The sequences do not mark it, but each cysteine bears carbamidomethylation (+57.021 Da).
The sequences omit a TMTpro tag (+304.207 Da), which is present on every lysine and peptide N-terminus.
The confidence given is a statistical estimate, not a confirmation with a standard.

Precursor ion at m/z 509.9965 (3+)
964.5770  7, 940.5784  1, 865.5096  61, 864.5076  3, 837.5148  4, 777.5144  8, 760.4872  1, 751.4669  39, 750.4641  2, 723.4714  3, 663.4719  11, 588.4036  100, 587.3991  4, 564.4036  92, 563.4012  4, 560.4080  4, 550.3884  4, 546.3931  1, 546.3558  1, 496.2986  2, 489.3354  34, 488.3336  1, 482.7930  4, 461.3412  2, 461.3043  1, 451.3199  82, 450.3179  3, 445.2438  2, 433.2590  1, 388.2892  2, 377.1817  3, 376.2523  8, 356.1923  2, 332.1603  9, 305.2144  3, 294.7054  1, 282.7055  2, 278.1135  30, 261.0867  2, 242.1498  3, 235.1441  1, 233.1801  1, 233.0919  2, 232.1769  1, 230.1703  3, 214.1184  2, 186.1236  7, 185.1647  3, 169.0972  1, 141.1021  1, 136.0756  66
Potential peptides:
#1 ALVYNVLK	0.99
Modified residues: only the fixed ones
Error: -0.3 ppm
Intensity explained: 90%
Cleavages seen: 7 of 7
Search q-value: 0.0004
Residues the ladder does not order: none
Matched peaks: 588.4036 [b3], 564.4036 [y2], 451.3199 [y1], 136.0756 [Imm-Y], 865.5096 [b5], 751.4669 [b4], 489.3354 [b2], 278.1135 [internal-YN], 663.4719 [y3], 376.2523 [b1], 777.5144 [y4], 186.1236 [internal-NV-CO], 964.5770 [b6], 560.4080 [a3], 837.5148 [a5], 305.2144 [intact tag], 377.1817 [internal-VYN], 723.4714 [a4], 461.3412 [a2], 282.7055 [y2++], 214.1184 [internal-NV], 760.4872 [y4-NH3], 546.3931 [y2-H2O], 940.5784 [y5]

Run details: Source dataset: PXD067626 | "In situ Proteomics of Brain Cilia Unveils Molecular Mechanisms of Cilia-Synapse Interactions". The sample was taken from Mus musculus. Conditions of this sample: extract: streptavidin-enriched biotinylated proteins; fraction: fraction 11. The digesting enzyme was trypsin. How were the ions fragmented? By HCD.